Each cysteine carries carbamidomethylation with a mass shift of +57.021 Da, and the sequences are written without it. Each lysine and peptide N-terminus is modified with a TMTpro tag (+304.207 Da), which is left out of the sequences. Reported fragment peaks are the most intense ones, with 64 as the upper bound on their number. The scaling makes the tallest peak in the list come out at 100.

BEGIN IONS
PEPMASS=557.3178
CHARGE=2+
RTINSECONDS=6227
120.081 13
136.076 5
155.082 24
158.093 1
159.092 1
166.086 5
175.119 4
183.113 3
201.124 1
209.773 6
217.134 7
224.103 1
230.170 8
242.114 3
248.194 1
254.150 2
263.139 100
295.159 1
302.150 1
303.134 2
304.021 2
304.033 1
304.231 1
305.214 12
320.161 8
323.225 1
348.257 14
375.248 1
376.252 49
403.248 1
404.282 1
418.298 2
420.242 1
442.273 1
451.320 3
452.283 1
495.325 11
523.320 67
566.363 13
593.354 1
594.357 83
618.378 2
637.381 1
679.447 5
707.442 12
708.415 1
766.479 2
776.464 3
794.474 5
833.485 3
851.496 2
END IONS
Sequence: AFAISGPF
Posterior probability: 99%
Lower-ranked matches: -
Mods: only the fixed ones; Chemical formula: C48[13C]7H81N9[15N]2O13; Calculated monoisotopic mass: 1112.6191 Da; Source protein: Carbamoyl-phosphate synthase [ammonia], mitochondrial (Cps1, P07756); Residues: 1233-1240; Taxon: Rattus norvegicus; Measured neutral mass: 1112.621 Da; Cleavage: one end was not made by the enzyme; Order taken from the database: none
Fragment assignments: y_2 at 263.139, b_3 at 594.357, b_2 at 523.320, b_1 at 376.252, internal GP at 155.082, a_1 at 348.257, a_3 at 566.363, imm F at 120.081, b_4 at 707.442, intact tag at 305.214, a_2 at 495.325, y_3 at 320.161, a_4 at 679.447, y_1 at 166.086, b_5 at 794.474, internal IS-H2O at 183.113, b_6-H2O at 833.485, internal SGP at 242.114, b_5-H2O at 776.464, b_6 at 851.496, a_5 at 766.479, y_3-H2O at 302.150, internal IS at 201.124, internal SGP-H2O at 224.103

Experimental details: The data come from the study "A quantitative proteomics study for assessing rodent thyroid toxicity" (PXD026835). The biological source of the sample is Rattus norvegicus. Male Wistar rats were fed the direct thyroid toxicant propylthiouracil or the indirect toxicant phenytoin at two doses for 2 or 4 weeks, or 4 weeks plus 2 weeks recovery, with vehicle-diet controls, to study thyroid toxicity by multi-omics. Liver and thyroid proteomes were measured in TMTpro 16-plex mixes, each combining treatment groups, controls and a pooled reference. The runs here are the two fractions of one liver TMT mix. Recorded for this sample: strain: Wistar (RjHan:WI), male; material: liver; fraction: 1. Proteins were cut into peptides with trypsin. Fragmentation by HCD; spectra measured on Q Exactive HF.